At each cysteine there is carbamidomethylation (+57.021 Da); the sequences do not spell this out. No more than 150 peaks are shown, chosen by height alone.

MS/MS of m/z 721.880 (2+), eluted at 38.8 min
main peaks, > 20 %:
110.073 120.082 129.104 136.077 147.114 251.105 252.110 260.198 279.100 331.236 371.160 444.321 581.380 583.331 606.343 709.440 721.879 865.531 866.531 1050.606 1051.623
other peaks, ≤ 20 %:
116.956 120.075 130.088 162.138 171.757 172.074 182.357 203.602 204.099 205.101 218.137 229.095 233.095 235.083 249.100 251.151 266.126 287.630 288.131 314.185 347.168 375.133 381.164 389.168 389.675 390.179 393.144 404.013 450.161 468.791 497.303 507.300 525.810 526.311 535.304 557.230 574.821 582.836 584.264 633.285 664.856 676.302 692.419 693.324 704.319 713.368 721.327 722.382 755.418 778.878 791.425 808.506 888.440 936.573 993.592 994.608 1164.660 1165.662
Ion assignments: 147.11: y1 +K | 260.20: y2 +L | 331.24: y3 +A | 444.32: y4 +I | 581.38: y5 +H | 709.44: y6 +Q | 808.51: y7 +V | 865.53: y8 +G | 936.57: y9 +A | 468.79: y9++ | 993.59: y10 +G | 497.30: y10++ | 1050.61: y11 +G | 525.81: y11++ | 1164.66: y12 +N | 582.84: y12++ | 279.10: b2 +DY | 393.14: b3 +N | 450.16: b4 +G | 129.10: y1-H2O | 130.09: y1-NH3 | 692.42: y6-NH3 | 375.13: b3-H2O | 251.11: a2 | 713.37: prec-NH3++ | 721.88: prec++ | 172.07: internal-NG | 229.10: internal-NGG | 251.15: internal-HI | 266.13: internal-QH | 110.07: imm H | 136.08: imm Y | 252.11: a2 13C | 526.31: y11++ 13C | 722.38: prec++ 13C | 866.53: y8 13C | 1165.66: y12 13C
Candidates:
- DYNGGAGVQHIALK [confident]
Modified residues: none | Intensity explained: 64% | Backbone bonds with an ion: 12 of 13 | Source protein: 4-hydroxyphenylpyruvate dioxygenase (HPD, P32754) | Location: 257-270 | Taxon: Homo sapiens | Measured neutral mass: 1441.745 Da

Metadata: The sample material stems from Homo sapiens. Precursor fragmentation: HCD.